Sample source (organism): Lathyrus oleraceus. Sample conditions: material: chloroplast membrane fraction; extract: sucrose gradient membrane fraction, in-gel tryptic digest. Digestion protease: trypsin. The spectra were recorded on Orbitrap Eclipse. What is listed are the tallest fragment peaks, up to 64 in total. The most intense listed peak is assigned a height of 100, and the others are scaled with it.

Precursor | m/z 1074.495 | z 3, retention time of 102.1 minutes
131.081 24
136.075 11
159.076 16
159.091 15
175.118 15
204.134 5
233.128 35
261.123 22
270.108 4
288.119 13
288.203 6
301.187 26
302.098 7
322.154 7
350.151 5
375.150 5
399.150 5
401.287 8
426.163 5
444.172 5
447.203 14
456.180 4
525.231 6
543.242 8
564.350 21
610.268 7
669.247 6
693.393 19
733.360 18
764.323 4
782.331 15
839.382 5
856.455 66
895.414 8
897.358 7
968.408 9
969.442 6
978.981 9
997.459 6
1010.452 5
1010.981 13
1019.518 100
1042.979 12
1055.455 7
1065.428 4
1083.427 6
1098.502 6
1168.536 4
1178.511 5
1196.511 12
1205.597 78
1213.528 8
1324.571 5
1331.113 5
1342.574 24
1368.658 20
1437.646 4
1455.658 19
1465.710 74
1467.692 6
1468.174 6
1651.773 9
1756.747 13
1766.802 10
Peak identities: 175.12: y(1) +R, 288.20: y(2) +I, 401.29: y(3) +L, 564.35: y(4) +Y, 693.39: y(5) +E, 856.46: y(6) +Y, 1019.52: y(7) +Y, 1205.60: y(8) +W, 1368.66: y(9) +Y, 1465.71: y(10) +P, 733.36: y(10)^2, 1651.77: y(12) +GE, 1766.80: y(13) +N(deam), 1331.11: y(21)^2, 159.08: b(2) +SA, 288.12: b(3) +E, 375.15: b(4) +S, 997.46: b(10), 1098.50: b(11) +T, 1213.53: b(12) +D, 1342.57: b(13) +E, 1455.66: b(14) +I, 1756.75: b(17) +N(deam)GE, 270.11: b(3)-18, 444.17: b(5)-18, 543.24: b(6)-18, 1324.57: b(13)-18, 1437.65: b(14)-18, 131.08: a(2), 233.13: internal-PY-28, 261.12: internal-PY, 302.10: internal-N(deam)GE, 322.15: internal-YW-28, 350.15: internal-YW, 399.15: internal-N(deam)GEP, 447.20: internal-PYW, 610.27: internal-PYWY, 136.08: imm. Y, 159.09: imm. W
Interpretation: SAESSVLDAHTDEIN(deam)GEPYWYYEYLIR (confident)
Calculated monoisotopic mass: 3220.4513 Da
Explained intensity: 79%
Bond coverage: 20 of 26
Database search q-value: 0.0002
Protein match: PsbP domain-containing protein 5 (KIW84_050957, A0A9D5AFB2)
Taxon: Pisum sativum